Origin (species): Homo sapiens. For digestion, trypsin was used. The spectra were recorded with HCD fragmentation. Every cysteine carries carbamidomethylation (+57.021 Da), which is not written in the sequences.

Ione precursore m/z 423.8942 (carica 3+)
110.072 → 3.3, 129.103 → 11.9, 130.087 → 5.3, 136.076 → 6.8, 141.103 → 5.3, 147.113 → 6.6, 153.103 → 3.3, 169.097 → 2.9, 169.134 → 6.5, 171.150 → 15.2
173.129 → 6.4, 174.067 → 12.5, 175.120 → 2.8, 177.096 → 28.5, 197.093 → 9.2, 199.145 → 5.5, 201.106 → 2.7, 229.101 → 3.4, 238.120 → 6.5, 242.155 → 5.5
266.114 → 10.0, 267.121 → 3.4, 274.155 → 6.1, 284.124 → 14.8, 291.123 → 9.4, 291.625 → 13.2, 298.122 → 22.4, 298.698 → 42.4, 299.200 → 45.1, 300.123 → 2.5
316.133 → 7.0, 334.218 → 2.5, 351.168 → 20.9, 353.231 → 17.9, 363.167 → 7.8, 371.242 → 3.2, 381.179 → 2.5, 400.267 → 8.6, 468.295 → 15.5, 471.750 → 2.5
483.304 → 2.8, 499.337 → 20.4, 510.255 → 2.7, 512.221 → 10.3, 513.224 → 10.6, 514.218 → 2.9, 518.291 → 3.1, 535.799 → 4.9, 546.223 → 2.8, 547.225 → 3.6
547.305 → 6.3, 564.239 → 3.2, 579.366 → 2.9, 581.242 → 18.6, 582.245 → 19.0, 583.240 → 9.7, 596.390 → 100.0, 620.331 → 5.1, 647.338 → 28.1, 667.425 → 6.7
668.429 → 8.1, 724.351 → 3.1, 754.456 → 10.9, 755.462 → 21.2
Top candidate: PSSPM(ox)SAPVRPK
Confidence: 0.99
Modified residues: oxidation on M5
Molecular formula: C54H92N16O17S
Calculated monoisotopic mass: 1268.6547 Da
Matched intensity: 36%
Bonds covered: 6 of 11
Source protein: 5'-AMP-activated protein kinase subunit gamma-2 (PRKAG2, Q9UGJ0)
Position in protein: 85-96
Protein's organism: Homo sapiens
Observed mass: 1268.661 Da
Annotated peaks:
y1-H2O: 129.103
y1-NH3: 130.087
y1: 147.113
y5++: 298.698
y6++: 334.218
b4-H2O: 351.168
PVR internal: 353.231
y3: 400.267
y4: 499.337
y5-NH3: 579.366
y5: 596.390
y6: 667.425
y7: 754.456